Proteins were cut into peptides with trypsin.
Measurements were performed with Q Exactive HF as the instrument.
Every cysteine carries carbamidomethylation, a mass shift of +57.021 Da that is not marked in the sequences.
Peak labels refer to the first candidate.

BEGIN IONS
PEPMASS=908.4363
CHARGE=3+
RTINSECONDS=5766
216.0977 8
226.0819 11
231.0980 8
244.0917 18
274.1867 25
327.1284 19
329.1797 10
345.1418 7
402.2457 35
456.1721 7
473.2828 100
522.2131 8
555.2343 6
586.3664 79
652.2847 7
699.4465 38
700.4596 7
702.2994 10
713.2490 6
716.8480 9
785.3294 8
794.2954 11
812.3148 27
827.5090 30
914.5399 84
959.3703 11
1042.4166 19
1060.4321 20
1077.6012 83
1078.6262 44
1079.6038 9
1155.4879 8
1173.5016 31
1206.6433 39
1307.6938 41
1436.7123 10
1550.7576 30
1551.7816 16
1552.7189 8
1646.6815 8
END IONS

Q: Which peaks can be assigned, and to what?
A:
274.1867  y2 +VR
402.2457  y3 +Q
473.2828  y4 +A
586.3664  y5 +L
699.4465  y6 +L
827.5090  y7 +Q
914.5399  y8 +S
1077.6012  y9 +Y
1206.6433  y10 +E
1307.6938  y11 +T
1550.7576  y13 +NE
713.2490  b6
812.3148  b7 +V
959.3703  b8 +F
1060.4321  b9 +T
1173.5016  b10 +I
1646.6815  b14
794.2954  b7-H2O
1042.4166  b9-H2O
1155.4879  b10-H2O
216.0977  int(SQ)
226.0819  int(NE-H2O)
231.0980  int(ET)
244.0917  int(NE)
327.1284  int(NET-H2O)
329.1797  int(TIN)
345.1418  int(NET)
652.2847  int(PHCGTV)

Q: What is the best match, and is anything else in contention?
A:
1. CPHCGTVFTINETEYSQLLAQVR (99%)

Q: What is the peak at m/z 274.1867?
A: The m/z 274.1867 peak is y2, meaning the last 2 residues (VR), charge 1+.

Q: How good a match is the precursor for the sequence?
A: The calculated m/z is 908.4354, so the error is +1.0 ppm.

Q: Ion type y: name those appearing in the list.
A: y2, y3, y4, y5, y6, y7, y8, y9, y10, y11 and y13.